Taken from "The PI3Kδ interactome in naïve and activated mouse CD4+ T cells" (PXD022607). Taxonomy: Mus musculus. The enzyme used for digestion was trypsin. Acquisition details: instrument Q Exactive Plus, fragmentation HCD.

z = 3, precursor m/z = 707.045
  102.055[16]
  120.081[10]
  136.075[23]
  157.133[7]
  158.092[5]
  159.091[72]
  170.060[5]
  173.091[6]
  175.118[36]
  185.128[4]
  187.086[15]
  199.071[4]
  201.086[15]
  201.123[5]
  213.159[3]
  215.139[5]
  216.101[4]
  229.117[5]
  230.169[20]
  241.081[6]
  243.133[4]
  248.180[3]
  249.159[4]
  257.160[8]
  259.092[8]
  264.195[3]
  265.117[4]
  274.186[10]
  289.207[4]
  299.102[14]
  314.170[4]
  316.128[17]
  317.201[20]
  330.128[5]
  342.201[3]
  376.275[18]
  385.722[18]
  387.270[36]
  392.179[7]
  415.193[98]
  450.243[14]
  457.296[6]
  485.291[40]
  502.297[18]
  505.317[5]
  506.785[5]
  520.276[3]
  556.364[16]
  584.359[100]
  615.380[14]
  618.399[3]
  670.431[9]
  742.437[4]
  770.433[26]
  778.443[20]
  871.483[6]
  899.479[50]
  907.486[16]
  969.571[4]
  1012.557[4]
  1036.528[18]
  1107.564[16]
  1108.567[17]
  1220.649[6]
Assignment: (+229.16)-SPAVWELAEEYLDIVR
Conf.: 0.99
Close rivals: none
Modifications: a TMT 6/10/11-plex tag on the N-terminus; Molecular formula: C95[13C]4H152N21[15N]O29; Matched intensity: 75%; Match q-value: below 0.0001; Protein match: tRNA-dihydrouridine(16/17) synthase [NAD(P)(+)]-like (Dus1l, Q8C2P3); Location: 246-261; Measured neutral mass: 2118.113 Da
Peak labels: 175.118 y1 | 274.186 y2 | 387.270 y3 | 502.297 y4 | 615.380 y5 | 778.443 y6 | 907.486 y7 | 1036.528 y8 | 1107.564 y9 | 1220.649 y10 | 317.201 b1 | 485.291 b3 | 584.359 b4 | 770.433 b5 | 899.479 b6 | 1012.557 b7 | 158.092 y1-NH3 | 257.160 y2-NH3 | 289.207 a1 | 457.296 a3 | 556.364 a4 | 742.437 a5 | 871.483 a6 | 157.133 internal LA-CO | 173.091 internal AE-CO | 185.128 internal LA | 201.086 internal AE | 201.123 internal LD-CO | 213.159 internal IV | 215.139 internal EL-CO | 229.117 internal LD | 241.081 internal EE-H2O | 243.133 internal EL | 259.092 internal EE | 314.170 internal ELA | 316.128 internal WE | 330.128 internal AEE | 342.201 internal LDI | 392.179 internal YLD | 102.055 imm(E) | 136.075 imm(Y) | 159.091 imm(W) | 230.169 intact tag | 1108.567 y9 isotope